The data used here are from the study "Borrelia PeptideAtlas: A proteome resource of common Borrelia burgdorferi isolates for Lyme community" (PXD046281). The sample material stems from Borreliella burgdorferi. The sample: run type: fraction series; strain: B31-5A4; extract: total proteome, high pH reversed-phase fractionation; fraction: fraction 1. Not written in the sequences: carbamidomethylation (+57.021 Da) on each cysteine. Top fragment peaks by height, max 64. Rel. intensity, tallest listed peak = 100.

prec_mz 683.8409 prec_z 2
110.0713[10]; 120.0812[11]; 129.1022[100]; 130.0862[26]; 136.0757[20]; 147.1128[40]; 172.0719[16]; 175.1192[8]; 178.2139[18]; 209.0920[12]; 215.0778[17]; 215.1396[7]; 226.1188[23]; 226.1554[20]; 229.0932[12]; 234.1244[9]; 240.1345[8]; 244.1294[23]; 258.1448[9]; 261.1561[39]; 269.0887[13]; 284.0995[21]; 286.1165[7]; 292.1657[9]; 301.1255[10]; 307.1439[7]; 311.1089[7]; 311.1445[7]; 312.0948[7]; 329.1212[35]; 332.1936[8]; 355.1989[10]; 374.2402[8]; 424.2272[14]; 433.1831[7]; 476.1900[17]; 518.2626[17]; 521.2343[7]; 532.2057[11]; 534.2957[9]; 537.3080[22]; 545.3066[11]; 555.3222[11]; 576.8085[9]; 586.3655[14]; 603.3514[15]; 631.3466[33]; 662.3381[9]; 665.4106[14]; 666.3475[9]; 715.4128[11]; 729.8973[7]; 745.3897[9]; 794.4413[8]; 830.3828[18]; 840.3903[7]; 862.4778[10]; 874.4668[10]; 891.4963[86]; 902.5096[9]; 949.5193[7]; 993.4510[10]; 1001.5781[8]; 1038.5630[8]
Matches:
1. [Acetyl]-GN[Deamidated]NFPKEYINK - strong, 85%
PTMs: acetylation on the N-terminus and deamidation on N2
Formula: C62H91N15O20
Theoretical neutral mass: 1365.6565 Da
Precursor error: +7.9 ppm
Intensity explained: 54%
Cleavages seen: 9 of 10
Neutral mass: 1365.667 Da
Fragment annotation: 129.1022 is y_1-H2O, 891.4963 is y_7, 147.1128 is y_1, 261.1561 is y_2, 631.3466 is internal PKEYI, 130.0862 is y_1-NH3, 244.1294 is y_2-NH3, 537.3080 is y_4, 226.1554 is internal PK, 136.0757 is Y immonium, 830.3828 is b_7, 518.2626 is internal PKEY, 120.0812 is F immonium, 874.4668 is y_7-NH3, 355.1989 is internal PKE, 666.3475 is y_5, 745.3897 is internal PKEYIN, 258.1448 is internal KE, 534.2957 is internal KEYI, 576.8085 is y_9 2+, 1038.5630 is y_8, 794.4413 is y_6, 374.2402 is y_3, 240.1345 is internal KE-H2O